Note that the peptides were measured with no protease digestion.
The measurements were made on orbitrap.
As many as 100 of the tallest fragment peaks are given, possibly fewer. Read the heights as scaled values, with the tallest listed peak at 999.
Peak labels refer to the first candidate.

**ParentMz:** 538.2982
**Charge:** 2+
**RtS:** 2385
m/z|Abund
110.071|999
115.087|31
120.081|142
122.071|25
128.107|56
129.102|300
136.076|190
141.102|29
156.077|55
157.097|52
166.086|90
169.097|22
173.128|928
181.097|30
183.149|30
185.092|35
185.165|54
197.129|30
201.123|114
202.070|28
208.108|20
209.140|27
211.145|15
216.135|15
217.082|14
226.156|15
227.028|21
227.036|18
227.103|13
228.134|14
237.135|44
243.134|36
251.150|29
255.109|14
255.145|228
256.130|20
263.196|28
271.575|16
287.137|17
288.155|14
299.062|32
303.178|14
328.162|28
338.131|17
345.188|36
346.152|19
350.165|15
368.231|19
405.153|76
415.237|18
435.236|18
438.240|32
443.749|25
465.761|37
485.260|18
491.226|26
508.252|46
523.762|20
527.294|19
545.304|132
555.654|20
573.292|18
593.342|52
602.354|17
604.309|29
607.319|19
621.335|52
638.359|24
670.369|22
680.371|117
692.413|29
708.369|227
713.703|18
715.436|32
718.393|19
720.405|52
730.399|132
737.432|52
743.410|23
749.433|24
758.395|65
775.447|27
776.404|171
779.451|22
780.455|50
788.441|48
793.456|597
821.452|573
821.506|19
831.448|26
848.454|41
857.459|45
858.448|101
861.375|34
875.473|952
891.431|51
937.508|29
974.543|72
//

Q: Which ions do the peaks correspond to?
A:
ion	m/z
y2	255.145
y3	368.231
y6	788.441
y7	875.473
y7++	438.240
y8	974.543
b2	201.123
b3	288.155
b5	545.304
b6	708.369
b7	821.452
y2-H2O	237.135
y5-NH3	670.369
y7-H2O	857.459
y7-NH3	858.448
b5-H2O	527.294
a2	173.128
a6	680.371
a7	793.456
internal-LH	251.150
internal-STR	345.188
internal-STRY	508.252
Imm-H	110.071
Imm-Y	136.076

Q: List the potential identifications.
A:
#1 TVSTRYLHV | 99%

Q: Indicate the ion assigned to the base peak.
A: The signal at m/z 110.071 is annotated Imm-H: the immonium ion of histidine.